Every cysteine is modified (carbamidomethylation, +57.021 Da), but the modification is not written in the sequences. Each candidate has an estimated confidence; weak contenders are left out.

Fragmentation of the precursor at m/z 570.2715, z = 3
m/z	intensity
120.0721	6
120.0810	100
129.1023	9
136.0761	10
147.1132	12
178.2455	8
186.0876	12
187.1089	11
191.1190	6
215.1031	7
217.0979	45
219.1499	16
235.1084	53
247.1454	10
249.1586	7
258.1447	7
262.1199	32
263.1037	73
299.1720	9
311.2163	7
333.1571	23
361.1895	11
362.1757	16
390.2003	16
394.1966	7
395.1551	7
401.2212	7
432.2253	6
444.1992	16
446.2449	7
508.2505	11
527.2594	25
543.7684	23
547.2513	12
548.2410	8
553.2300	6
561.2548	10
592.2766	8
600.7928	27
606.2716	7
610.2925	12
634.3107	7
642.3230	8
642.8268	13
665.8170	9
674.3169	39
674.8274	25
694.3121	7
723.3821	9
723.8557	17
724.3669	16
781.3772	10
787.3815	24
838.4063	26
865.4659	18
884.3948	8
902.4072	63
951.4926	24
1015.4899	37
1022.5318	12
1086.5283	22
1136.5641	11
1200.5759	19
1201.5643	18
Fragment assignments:
ion	m/z
immonium F	120.0810
y1-18	129.1023
y1	147.1132
internal-NA	186.0876
internal-DV-28	187.1089
internal-DV	215.1031
internal-VF-28	219.1499
a2	235.1084
internal-VF	247.1454
y2-18	258.1447
internal-FN	262.1199
b2	263.1037
internal-NAL	299.1720
internal-FNA	333.1571
internal-VFN	361.1895
b3	362.1757
y3	390.2003
y6^2	394.1966
internal-VFNA	432.2253
internal-FNAL	446.2449
y8^2	508.2505
y4	527.2594
y9^2	543.7684
y10-17^2	592.2766
y10^2	600.7928
y5-64	610.2925
y11-64^2	642.3230
y11-64^2 13C	642.8268
y11-17^2	665.8170
y11^2	674.3169
y6-64	723.3821
y12^2	723.8557
y13^2	781.3772
y6	787.3815
y7-64	838.4063
y7-18	884.3948
y7	902.4072
y8-64	951.4926
y8	1015.4899
y9-64	1022.5318
y9	1086.5283
y10	1200.5759
Proposed peptide: FDVFNALDLM[Oxidation]HNEK, probability 0.99
Elemental formula: C76H113N19O24S
Monoisotopic mass: 1707.7927 Da
Mass error: +0.0 ppm
From protein: Probable glycylpeptide N-tetradecanoyltransferase (nmt-1, P46548)
Protein positions: 401-414
Observed mass: 1707.793 Da
Residues the ladder does not order: L9-M10, N12-E13

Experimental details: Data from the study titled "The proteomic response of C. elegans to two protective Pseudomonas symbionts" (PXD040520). Sample from Caenorhabditis elegans. About 1,500 worms per replicate were lysed with SDS/guanidinium buffer, sonicated with glass beads, reduced, alkylated and digested by SP3. Label-free DDA HCD nanoLC-MS/MS used a 2 h gradient on a 50 cm C18 column with an Orbitrap Fusion Lumos. Experimental condition: material: whole body; genotype: wild type; treatment: Escherichia coli OP50 (control); time: 12 h post L4 (young adult); medium: peptone-free medium plates. The protease used was trypsin. Spectra were recorded on Orbitrap Fusion Lumos using HCD fragmentation.